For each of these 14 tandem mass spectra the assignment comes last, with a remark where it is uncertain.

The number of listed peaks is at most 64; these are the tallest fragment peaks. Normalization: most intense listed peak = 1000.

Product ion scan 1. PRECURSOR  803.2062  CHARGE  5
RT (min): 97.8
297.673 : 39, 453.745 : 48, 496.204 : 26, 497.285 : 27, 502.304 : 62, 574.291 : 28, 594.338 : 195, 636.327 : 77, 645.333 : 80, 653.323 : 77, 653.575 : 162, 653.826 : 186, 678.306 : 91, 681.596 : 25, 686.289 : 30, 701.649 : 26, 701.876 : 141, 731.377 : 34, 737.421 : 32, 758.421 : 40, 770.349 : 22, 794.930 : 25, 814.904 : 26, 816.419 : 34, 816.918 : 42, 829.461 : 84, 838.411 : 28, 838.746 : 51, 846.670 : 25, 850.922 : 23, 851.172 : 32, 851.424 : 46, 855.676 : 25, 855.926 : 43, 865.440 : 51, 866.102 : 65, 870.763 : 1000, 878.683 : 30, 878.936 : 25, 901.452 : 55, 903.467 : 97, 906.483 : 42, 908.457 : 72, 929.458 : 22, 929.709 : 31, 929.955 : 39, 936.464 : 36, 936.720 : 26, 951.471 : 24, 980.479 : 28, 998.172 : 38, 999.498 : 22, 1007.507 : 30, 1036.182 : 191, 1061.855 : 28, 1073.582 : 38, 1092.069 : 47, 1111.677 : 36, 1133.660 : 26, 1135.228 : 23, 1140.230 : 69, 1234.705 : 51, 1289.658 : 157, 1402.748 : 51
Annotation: y5 at 497.29, y6 +P at 594.34, y6^2 at 297.67, y9 +PSQ at 906.48, y9^2 at 453.75, y24^3 at 838.41, y25^3 +P at 870.76, y26^3 +L at 908.46, y27^3 +E at 951.47, y28^3 +S at 980.48, y30^3 +PF at 1061.86, b5 at 502.30, b7 +QQ at 758.42, b8 +A at 829.46, b10 +PF at 1073.58, b12 +SE at 1289.66, b13 +L at 1402.75, int. PDADP at 496.20, int. PFSEL at 574.29, y24^3 M+1 at 838.75
Top hit: ALIGFQQAPFSELPPPIHVLQESGLPDADPSQPPGAPR plus a calcium ion in place of two protons (+37.947 Da), site not determined
Match probability: 40%

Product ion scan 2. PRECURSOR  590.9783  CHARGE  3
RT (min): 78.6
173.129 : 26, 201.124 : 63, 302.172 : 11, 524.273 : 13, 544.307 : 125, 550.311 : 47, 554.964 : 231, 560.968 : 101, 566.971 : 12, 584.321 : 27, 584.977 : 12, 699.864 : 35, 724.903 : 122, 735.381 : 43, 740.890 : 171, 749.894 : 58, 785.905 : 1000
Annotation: nothing assigned
Top hit: unidentified

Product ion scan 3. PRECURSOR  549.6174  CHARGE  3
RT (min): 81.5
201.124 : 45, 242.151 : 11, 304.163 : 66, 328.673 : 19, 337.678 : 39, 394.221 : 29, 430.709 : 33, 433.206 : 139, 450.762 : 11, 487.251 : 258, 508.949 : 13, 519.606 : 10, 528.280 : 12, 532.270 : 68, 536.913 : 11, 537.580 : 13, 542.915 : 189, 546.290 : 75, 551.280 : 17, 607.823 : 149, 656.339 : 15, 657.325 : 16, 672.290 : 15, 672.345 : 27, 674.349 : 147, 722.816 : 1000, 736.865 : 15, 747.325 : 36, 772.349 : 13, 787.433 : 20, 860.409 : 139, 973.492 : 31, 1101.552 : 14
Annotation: y5 at 546.29, y6 +Q at 674.35, y6^2 at 337.68, y7 +I at 787.43, y7^2 at 394.22, b7 at 672.35, b9 +GM at 860.41, b10 +I at 973.49, b11 +Q at 1101.55, y5-H2O at 528.28, y6-H2O at 656.34, y6-NH3 at 657.33, y6-H2O^2 at 328.67
Top hit: SVVMASPGMIQNGLSR
Match probability: 60%

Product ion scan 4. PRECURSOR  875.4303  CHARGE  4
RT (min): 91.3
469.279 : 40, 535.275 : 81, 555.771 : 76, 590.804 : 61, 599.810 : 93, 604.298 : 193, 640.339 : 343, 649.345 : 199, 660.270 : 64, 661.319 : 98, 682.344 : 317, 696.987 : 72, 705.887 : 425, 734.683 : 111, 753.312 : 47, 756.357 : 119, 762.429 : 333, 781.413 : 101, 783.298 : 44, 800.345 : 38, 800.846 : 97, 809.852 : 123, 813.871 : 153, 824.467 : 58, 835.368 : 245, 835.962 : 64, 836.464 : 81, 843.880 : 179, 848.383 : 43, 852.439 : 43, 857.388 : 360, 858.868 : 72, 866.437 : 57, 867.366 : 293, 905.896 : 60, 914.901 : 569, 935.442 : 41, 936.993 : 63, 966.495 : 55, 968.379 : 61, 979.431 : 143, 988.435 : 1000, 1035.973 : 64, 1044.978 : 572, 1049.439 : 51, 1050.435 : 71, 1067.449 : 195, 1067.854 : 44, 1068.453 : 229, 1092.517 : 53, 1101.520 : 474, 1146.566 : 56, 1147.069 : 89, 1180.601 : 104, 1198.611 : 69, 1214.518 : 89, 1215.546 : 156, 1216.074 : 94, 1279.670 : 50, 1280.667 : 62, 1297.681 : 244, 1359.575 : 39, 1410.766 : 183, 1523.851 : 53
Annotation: y9^2 at 555.77, y10^2 +P at 604.30, y11^2 +N at 661.32, y12^2 +W[Trp->Kynurenin] at 756.36, y13^2 +D at 813.87, y14^2 +S at 857.39, y15^2 +D at 914.90, y16^2 +F at 988.44, y17^2 +I at 1044.98, y17^3 at 696.99, y18^2 +I at 1101.52, y18^3 at 734.68, b6 at 469.28, b9 +NLQ at 824.47, b13 at 1198.61, b14 +V at 1297.68, b15 +I at 1410.77, b16 +I at 1523.85, y9-H2O at 1092.52, y14-H2O^2 at 848.38, y15-H2O^2 at 905.90, y16-H2O^2 at 979.43, y17-H2O^2 at 1035.97, b13-H2O at 1180.60, b14-H2O at 1279.67, b14-H2O M+1 at 1280.67
Top hit: AGGLGLNLQSADTVIIFDSDW[Trp->Kynurenin]NPHQDLQAQDR
Match probability: 40%

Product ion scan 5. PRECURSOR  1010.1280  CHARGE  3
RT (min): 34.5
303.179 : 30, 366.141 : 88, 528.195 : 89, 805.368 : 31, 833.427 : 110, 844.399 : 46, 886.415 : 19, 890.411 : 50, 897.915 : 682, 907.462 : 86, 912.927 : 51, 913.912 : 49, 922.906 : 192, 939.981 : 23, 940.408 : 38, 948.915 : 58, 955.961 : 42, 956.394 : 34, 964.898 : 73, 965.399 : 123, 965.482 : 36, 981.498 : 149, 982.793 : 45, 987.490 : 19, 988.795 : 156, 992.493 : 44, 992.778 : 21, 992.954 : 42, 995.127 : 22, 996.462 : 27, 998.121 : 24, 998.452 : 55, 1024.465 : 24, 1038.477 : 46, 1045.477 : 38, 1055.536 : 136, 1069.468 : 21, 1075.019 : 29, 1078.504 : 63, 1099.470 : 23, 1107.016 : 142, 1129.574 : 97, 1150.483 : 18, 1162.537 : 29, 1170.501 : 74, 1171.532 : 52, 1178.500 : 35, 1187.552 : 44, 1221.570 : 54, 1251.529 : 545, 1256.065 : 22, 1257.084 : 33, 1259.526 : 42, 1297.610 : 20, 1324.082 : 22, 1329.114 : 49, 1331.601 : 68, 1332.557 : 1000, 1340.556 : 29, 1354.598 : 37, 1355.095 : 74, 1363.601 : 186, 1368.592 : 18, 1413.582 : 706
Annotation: y2 +QR at 303.18, y8 at 1045.48, y14^2 at 844.40, y15^2 +H at 912.93, y18^2 +PAY at 1078.50, y19^2 +G at 1107.02, y21^2 +TQ at 1221.57, y22^2 +A at 1257.08, y24^2 +GS at 1329.11, y24^3 at 886.42, b25^2 at 1363.60, y19-CH4SO^2 at 1075.02, y20-NH3^2 at 1162.54, b25-H2O^2 at 1354.60, b25-NH3^2 at 1355.10, precursor-CH4SO^3 at 988.80
Top hit: [Formyl]-QNTGSATQGPAYHGVNRTDEM[Oxidation]LHTDQR
Match probability: 30%

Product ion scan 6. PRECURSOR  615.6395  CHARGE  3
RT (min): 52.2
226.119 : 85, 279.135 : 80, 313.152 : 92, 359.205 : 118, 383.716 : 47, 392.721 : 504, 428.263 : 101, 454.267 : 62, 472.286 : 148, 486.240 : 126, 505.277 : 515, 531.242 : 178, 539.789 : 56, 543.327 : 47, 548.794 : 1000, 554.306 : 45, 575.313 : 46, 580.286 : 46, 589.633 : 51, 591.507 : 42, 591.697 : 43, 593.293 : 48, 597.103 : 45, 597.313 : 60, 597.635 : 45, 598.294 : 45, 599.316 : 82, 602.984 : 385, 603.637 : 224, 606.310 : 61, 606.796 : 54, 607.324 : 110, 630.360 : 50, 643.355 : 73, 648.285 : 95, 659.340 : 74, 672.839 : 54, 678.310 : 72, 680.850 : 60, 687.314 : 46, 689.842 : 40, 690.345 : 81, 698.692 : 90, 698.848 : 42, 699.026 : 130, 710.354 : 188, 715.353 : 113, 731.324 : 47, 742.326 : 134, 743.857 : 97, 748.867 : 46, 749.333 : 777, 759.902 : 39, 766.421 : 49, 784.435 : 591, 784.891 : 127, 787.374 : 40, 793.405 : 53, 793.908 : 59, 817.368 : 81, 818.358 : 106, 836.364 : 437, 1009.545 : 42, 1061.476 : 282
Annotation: y3 +SPR at 359.21, y4 +L at 472.29, y5 +A at 543.33, y6 +S at 630.36, y8 +PG at 784.44, y8^2 at 392.72, y10 +PQ at 1009.55, y10^2 at 505.28, y11^2 +S at 548.79, y12^2 +T at 599.32, y13^2 +Y at 680.85, y15^2 +PQ at 793.41, b5 at 648.29, b6 +T at 749.33, b7 +S at 836.36, b9 +PQ at 1061.48, y8-H2O at 766.42, y8-H2O^2 at 383.72, y11-H2O^2 at 539.79, y15-NH3^2 at 784.89, b6-H2O at 731.32, b7-H2O at 818.36, int. PQ at 226.12, int. SPQ at 313.15, y15^2 M+1 at 793.91
Top hit: QMPQYTSPQPGSALSPR
Match probability: 99%
Bond coverage: 10 of 16
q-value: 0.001
Protein's organism: Mus musculus
Peptide ends: one end was not made by the enzyme

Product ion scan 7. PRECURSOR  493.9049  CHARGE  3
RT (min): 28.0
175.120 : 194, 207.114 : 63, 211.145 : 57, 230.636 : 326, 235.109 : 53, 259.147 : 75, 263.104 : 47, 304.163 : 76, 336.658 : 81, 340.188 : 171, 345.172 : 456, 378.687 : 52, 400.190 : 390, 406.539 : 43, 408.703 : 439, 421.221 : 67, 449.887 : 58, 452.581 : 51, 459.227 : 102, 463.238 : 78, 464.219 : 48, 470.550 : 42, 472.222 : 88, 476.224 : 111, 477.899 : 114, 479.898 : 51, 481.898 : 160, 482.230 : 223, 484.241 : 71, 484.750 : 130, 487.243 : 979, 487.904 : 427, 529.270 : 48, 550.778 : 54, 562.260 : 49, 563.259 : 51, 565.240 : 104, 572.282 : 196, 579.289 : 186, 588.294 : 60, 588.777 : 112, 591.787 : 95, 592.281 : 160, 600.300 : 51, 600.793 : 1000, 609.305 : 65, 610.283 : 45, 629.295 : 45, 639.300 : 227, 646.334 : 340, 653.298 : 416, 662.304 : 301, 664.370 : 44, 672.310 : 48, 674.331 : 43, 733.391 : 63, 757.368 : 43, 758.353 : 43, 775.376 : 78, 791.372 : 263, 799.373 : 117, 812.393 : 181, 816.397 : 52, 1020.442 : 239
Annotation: y1 +R at 175.12, y2 +E at 304.16, y3^2 +R at 230.64, y5^2 +ND at 345.17, y7^2 +VE at 459.23, y10^2 +GSR at 609.31, y10^3 at 406.54, b2 +[Formyl]-SF at 263.10, b5 +GSR at 563.26, b7 +VE at 791.37, b9 +ND at 1020.44, b10^2 +R at 588.78, b11^2 +E at 653.30, y5-NH3 at 672.31, y5-NH3^2 at 336.66, y9-NH3^2 at 572.28, y10-H2O^2 at 600.30, y10-NH3^2 at 600.79, y11-NH3^2 at 674.33, a2 at 235.11, precursor-H2O^3 at 487.90
Top hit: [Formyl]-SFGSRVENDRER
Match probability: 75%
Runners-up: S[Formyl]FGSRVENDRER - 10%
The fragments leave the site open.
Protein's organism: Mus musculus

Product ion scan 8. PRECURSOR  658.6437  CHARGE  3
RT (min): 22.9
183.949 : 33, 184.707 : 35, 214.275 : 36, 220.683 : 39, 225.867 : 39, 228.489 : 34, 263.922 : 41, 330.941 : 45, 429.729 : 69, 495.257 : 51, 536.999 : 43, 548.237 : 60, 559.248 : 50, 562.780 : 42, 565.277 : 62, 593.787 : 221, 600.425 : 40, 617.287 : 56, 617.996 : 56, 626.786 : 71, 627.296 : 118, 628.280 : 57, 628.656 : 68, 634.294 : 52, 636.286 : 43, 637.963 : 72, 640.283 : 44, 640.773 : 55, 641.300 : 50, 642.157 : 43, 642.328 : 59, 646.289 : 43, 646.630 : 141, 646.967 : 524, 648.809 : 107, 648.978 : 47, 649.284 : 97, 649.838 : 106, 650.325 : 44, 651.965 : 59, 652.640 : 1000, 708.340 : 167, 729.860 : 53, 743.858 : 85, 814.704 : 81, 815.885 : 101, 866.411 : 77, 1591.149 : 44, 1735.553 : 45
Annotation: y10^2 at 565.28, y11^2 +G at 593.79, y13^2 +TQ at 708.34, y14^2 +A at 743.86, y16^2 +GS at 815.89, y17^2 +T at 866.41, b6 at 559.25, y12-H2O^2 at 648.81, precursor-H2O^3 at 652.64
Top hit: QNTGSATQGPAYHGVNRTD
Match probability: 90%
Bond coverage: 6 of 18
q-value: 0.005
Protein's organism: Mus musculus
Peptide ends: one end was not made by the enzyme

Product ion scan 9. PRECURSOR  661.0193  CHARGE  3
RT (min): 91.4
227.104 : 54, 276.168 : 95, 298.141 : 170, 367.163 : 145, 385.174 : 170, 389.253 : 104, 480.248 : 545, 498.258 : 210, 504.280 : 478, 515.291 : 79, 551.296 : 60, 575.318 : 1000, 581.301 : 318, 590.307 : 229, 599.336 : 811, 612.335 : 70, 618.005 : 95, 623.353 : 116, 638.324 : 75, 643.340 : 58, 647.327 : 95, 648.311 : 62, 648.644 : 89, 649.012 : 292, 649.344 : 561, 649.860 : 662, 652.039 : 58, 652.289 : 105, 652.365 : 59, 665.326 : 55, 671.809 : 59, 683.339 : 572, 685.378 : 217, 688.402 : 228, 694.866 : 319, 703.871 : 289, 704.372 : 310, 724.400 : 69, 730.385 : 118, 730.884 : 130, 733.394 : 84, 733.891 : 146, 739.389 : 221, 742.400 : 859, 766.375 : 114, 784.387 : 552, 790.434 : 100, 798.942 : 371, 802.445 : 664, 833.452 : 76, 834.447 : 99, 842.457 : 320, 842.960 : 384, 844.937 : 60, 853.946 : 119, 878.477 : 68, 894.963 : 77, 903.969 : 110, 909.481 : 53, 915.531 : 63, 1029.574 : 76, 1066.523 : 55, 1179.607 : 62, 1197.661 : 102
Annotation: y2 +TR at 276.17, y3 +L at 389.25, y4 +D at 504.28, y5 +A at 575.32, y6 +L at 688.40, y7 +N at 802.45, y8 +I at 915.53, y9 +N at 1029.57, y9^2 at 515.29, y11 +PA at 1197.66, y11^2 at 599.34, y12^2 +T at 649.86, y13^2 +A at 685.38, y14^2 +N at 742.40, y15^2 +I at 798.94, y16^2 +S at 842.46, y18^3 +PA at 618.01, b2 +[Formyl]-TP at 227.10, b3 +A at 298.14, b4 +S at 385.17, b5 +I at 498.26, b7 +NA at 683.34, b8 +T at 784.39, b11 +PAN at 1066.52, b12 +I at 1179.61, y14-H2O^2 at 733.39, y14-NH3^2 at 733.89, y15-NH3^2 at 790.43, y16-H2O^2 at 833.45, b4-H2O at 367.16, b5-H2O at 480.25, b7-H2O at 665.33, b8-H2O at 766.38, int. PANINL at 623.35, y16^2 M+1 at 842.96
Top hit: [Formyl]-TPASINATPANINLADLTR
Match probability: 40%
Runners-up: T[Formyl]PASINATPANINLADLTR - 35%
The fragments leave the site open.

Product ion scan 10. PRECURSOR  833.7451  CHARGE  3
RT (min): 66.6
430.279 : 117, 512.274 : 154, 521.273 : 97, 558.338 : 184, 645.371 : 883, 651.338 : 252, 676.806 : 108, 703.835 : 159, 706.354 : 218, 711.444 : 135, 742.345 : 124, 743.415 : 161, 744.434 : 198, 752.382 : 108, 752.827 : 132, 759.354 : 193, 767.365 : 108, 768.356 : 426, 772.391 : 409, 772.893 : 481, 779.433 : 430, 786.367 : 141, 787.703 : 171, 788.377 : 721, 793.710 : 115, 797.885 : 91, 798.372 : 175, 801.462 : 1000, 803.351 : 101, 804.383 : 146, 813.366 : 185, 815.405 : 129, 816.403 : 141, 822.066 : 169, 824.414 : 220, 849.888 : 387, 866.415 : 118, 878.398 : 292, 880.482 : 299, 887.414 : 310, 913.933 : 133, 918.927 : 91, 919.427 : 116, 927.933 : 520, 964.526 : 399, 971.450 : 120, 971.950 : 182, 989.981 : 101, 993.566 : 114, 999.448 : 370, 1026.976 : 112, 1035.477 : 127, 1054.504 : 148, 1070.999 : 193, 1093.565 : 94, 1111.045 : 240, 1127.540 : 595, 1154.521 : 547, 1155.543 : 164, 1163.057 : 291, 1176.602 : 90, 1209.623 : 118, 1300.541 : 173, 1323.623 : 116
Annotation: y4 at 430.28, y5 +Q at 558.34, y6 +S at 645.37, y7 +V at 744.43, y8 +G at 801.46, y9 +Y at 964.53, y10 +E at 1093.57, y12 +DD at 1323.62, y18^2 at 989.98, y19^2 +E at 1054.50, y20^2 +I at 1111.05, b4 at 521.27, b6 +NA at 706.35, b10 at 1176.60, b12^2 +DD at 703.84, b13^2 +E at 768.36, b14^2 +Y at 849.89, b15^2 +G at 878.40, b16^2 +V at 927.93, b17^2 +S at 971.45, b18^2 +Q at 1035.48, b19^2 +A at 1071.00, b20^2 +L at 1127.54, b21^2 +A at 1163.06, b13-H2O^2 at 759.35, b16-H2O^2 at 918.93, b16-NH3^2 at 919.43, b17^2 M+1 at 971.95
Top hit: [Formyl]-HIIENAKQDVDDEYGVSQALAR
Match probability: 55%

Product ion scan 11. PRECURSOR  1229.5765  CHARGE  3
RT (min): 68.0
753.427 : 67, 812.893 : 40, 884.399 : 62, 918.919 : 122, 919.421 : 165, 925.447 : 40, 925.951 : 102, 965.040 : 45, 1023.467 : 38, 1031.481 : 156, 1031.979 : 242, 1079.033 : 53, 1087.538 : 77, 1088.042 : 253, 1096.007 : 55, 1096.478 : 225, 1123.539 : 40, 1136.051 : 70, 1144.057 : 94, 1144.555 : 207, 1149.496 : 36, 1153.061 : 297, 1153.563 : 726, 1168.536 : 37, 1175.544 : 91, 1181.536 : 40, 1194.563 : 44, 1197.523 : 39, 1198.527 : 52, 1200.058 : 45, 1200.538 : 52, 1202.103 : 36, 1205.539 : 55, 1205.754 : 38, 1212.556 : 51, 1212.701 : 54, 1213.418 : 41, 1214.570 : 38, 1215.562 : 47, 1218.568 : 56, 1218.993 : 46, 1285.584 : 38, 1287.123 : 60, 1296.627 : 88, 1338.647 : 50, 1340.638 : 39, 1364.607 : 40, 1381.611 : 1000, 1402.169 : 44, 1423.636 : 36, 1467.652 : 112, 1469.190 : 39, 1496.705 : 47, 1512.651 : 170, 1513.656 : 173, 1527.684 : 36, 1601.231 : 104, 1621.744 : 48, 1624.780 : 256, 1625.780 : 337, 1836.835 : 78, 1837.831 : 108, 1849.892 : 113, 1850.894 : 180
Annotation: y8 at 884.40, y10 +PD at 1096.48, y11 +T at 1197.52, y13 +PS at 1381.61, y14 +M at 1512.65, y17 +PNL at 1836.84, y17^2 at 918.92, y19^2 +PQ at 1031.48, b7 at 753.43, b13 at 1338.65, b17 at 1624.78, b17^2 at 812.89, b19 +PQ at 1849.89, b19^2 at 925.45, b22^2 +PNL at 1087.54, b23^2 +M at 1153.06, b22-NH3^2 at 1079.03, b23-H2O^2 at 1144.06, b23-NH3^2 at 1144.56, b26-NH3^2 at 1287.12, y17^2 M+1 at 919.42, b19^2 M+1 at 925.95, y19^2 M+1 at 1031.98, b22^2 M+1 at 1088.04, b23^2 M+1 at 1153.56, y11 M+1 at 1198.53, y14 M+1 at 1513.66, b17 M+1 at 1625.78, y17 M+1 at 1837.83, b19 M+1 at 1850.89
Top hit: VRTEPGIGPEGNMGTGAPQPNLMPSTPDSGMYSPSR as its M+1 isotope
Match probability: 65%
Runners-up: VRTEPGIGPEGNMGTGAPQ[Deamidated]PNLMPSTPDSGMYSPSR - 15%; VRTEPGIGPEGNMGTGAPQPN[Deamidated]LMPSTPDSGMYSPSR - 10%
Protein's organism: Mus musculus

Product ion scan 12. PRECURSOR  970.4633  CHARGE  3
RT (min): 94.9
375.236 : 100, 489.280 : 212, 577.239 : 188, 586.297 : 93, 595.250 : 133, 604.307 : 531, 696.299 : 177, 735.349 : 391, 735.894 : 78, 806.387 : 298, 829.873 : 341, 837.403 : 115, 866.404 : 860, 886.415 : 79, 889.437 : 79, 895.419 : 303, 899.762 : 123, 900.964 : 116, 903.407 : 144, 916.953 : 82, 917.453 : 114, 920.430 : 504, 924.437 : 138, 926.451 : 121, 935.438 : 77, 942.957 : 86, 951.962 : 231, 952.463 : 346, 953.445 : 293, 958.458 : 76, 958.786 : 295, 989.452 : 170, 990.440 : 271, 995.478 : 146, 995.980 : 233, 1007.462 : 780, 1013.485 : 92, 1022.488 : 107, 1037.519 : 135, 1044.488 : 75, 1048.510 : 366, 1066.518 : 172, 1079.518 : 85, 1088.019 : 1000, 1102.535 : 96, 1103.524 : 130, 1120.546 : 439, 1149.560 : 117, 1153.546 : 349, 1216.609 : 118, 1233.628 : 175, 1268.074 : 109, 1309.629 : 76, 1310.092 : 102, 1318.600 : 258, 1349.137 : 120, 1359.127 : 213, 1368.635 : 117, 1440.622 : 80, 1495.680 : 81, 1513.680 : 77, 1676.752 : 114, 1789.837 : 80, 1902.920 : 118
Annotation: y3 +TVR at 375.24, y4 +N at 489.28, y5 +D at 604.31, y6 +M at 735.35, y7 +A at 806.39, y8 +N at 920.43, y9 +S at 1007.46, y10 +L at 1120.55, y11 +L at 1233.63, y19^2 at 1022.49, b6 at 595.25, b7 +T at 696.30, b9 +GL at 866.40, b10 +S at 953.45, b11 +L at 1066.52, b12 +S at 1153.55, b16 at 1513.68, b17 +Y at 1676.75, b18 +L at 1789.84, b18^2 at 895.42, b19 +L at 1902.92, b19^2 at 951.96, b20^2 +S at 995.48, b22^2 +NA at 1088.02, b25^2 +MDN at 1268.07, b26^2 +T at 1318.60, y5-H2O at 586.30, y8-NH3 at 903.41, y9-H2O at 989.45, y9-NH3 at 990.44, y10-H2O at 1102.54, y10-NH3 at 1103.52, y11-NH3 at 1216.61, y19-H2O^2 at 1013.49, y22-NH3^2 at 1149.56, y26-H2O^2 at 1349.14, b6-H2O at 577.24, b11-H2O at 1048.51, b16-H2O at 1495.68, b17-H2O^2 at 829.87, b18-H2O^2 at 886.42, b19-H2O^2 at 942.96, b26-NH3^2 at 1310.09, b27-H2O^2 at 1359.13, b19^2 M+1 at 952.46, b20^2 M+1 at 995.98
Top hit: GHADS[Formyl]VTGLSLSSEGSYLLSNAMDNTVR
Match probability: 55%
Runners-up: [Formyl]-GHADSVTGLSLSSEGSYLLSNAMDNTVR - 25%
The fragments leave the site open.
Protein's organism: Mus musculus

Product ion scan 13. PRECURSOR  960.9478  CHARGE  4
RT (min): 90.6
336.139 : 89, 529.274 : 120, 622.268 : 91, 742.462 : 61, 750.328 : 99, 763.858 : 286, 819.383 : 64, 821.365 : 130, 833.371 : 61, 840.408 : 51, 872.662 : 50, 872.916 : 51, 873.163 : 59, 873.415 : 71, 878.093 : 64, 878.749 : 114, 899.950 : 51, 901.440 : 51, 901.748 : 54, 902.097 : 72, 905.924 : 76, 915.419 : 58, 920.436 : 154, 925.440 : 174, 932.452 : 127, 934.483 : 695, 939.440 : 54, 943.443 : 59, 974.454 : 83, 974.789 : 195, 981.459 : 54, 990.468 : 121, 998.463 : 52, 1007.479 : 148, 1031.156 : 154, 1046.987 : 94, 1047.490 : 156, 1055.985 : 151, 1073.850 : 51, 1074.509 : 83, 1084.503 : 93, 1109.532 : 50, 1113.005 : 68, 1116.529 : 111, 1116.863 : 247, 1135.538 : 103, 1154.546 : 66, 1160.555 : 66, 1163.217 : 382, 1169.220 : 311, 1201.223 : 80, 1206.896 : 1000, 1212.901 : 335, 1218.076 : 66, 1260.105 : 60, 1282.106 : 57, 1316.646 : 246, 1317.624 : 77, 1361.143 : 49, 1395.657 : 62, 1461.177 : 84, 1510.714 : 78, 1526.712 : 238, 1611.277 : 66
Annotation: y2 +MW at 336.14, y5 +QGT at 622.27, y6 +Q at 750.33, y7 +A at 821.37, y8 +V at 920.44, b5 at 529.27, b14 at 1395.66, b15 +M at 1526.71, b15^2 at 763.86, b19^2 at 990.47, b20^2 +M at 1055.99, b21^2 +G at 1084.50, b22^2 +G at 1113.01, b24^2 +PI at 1218.08, b25^2 +Q at 1282.11, b26^2 +A at 1317.62, b27^2 +S at 1361.14, b29^2 +AE at 1461.18, b30^2 +V at 1510.71, b19-H2O^2 at 981.46, b20-H2O^2 at 1046.99, b20-H2O^2 M+1 at 1047.49
Top hit: DRVSAPPGSSAQQNMPPQMMGGPIQASAEVAQQGTMW
Match probability: 90%
Bond coverage: 16 of 36
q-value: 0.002
Protein's organism: Mus musculus
Peptide ends: one end was not made by the enzyme

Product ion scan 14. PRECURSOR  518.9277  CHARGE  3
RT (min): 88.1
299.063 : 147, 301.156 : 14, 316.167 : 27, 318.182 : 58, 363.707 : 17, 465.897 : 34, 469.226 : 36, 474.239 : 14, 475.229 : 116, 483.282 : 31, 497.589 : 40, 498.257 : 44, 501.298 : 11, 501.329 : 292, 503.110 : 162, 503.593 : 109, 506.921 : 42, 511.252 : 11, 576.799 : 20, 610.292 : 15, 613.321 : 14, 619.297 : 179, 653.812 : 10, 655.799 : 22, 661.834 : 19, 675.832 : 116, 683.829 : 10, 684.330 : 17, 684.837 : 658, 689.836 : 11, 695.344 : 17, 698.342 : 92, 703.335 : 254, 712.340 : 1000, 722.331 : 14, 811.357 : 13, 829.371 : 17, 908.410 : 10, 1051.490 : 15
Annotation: y2 +WL at 318.18, y6 at 829.37, y9^2 +LPI at 576.80, y11^2 +SE at 684.84, b6 at 613.32, b11^2 at 619.30, b12^2 +W at 712.34, y6-H2O at 811.36, y8-H2O^2 at 511.25, y11-H2O^2 at 675.83, b5-H2O at 498.26, b11-H2O^2 at 610.29, b12-H2O^2 at 703.34, int. PIMHQD at 722.33
Top hit: SVSELPIMHQDWL
Match probability: 99%
Bond coverage: 6 of 12
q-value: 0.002
Peptide ends: one end was not made by the enzyme

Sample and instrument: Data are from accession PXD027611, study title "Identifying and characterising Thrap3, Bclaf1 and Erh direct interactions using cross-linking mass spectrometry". Sample: Mus musculus. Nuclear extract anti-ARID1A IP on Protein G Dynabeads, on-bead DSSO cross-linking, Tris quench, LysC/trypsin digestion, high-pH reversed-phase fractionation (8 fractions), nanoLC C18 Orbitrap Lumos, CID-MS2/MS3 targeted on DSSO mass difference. Sample details: strain: mouse embryonic stem cells; material: nuclear extract; treatment: DSSO cross-linking; extract: anti-ARID1A immunoprecipitation, high-pH reversed-phase fractionated. Proteins were subjected to digestion with trypsin. MS instrument: Orbitrap Fusion Lumos | fragmentation: CID.